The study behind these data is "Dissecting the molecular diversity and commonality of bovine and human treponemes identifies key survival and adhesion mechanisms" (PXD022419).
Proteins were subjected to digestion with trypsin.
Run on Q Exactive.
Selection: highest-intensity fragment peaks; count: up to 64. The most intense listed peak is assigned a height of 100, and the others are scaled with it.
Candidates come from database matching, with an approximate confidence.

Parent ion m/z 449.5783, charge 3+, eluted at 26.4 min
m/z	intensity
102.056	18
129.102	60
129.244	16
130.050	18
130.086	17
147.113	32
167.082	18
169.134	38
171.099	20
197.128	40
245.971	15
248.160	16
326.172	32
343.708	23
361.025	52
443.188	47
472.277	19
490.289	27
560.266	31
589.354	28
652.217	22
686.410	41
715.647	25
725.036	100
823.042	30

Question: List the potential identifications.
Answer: KGTGSETPVELTK
P(correct): 99%

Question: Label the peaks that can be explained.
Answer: 147.113 y1 | 248.160 y2 | 490.289 y4 | 589.354 y5 | 686.410 y6 | 343.708 y6^2 | 560.266 b6 | 129.102 y1-18 | 130.086 y1-17 | 472.277 y4-18 | 326.172 internal-PVE | 102.056 E immonium

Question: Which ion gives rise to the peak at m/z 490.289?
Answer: Peak at m/z 490.289, assigned y4: the last 4 residues (ELTK), charge 1+.

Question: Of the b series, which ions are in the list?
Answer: b6.